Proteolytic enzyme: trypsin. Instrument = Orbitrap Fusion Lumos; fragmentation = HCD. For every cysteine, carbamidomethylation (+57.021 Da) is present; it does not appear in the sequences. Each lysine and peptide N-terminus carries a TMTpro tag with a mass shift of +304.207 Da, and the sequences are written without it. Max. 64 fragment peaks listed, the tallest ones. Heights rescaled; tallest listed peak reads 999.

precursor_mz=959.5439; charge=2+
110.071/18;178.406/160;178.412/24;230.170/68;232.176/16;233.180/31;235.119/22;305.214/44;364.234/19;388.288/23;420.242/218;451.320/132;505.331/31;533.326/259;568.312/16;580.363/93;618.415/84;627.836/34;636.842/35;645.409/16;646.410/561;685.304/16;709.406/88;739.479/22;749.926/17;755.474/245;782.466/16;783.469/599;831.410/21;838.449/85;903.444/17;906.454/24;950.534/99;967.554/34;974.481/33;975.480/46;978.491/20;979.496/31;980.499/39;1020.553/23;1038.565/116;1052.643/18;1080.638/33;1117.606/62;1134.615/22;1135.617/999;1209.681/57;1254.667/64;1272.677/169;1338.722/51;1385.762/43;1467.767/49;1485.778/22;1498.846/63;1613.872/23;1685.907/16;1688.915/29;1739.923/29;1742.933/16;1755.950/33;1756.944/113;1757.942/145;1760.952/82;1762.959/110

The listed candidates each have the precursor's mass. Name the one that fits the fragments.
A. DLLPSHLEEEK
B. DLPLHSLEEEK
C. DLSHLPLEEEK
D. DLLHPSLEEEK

The answer is DLLHPSLEEEK, option D. Match counts for b and y ions: 17 for A, 15 for B, 14 for C and 21 for D.

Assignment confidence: 99%
Peak assignments:
* 110.071 = imm(H)
* 235.119 = internal HP
* 305.214 = whole tag
* 364.234 = internal LLH
* 420.242 = b1
* 451.320 = y1
* 505.331 = a2
* 533.326 = b2
* 568.312 = y7++
* 580.363 = y2
* 618.415 = a3
* 627.836 = y8-H2O++
* 636.842 = y8++
* 646.410 = b3
* 685.304 = internal PSLEEE
* 709.406 = y3
* 749.926 = y10++
* 755.474 = a4
* 783.469 = b4
* 838.449 = y4
* 950.534 = precursor-H2O++
* 967.554 = b6
* 1020.553 = y6-H2O
* 1038.565 = y6
* 1052.643 = a7
* 1080.638 = b7
* 1117.606 = y7-H2O
* 1135.617 = y7
* 1209.681 = b8
* 1254.667 = y8-H2O
* 1272.677 = y8
* 1338.722 = b9
* 1385.762 = y9
* 1467.767 = b10
* 1498.846 = y10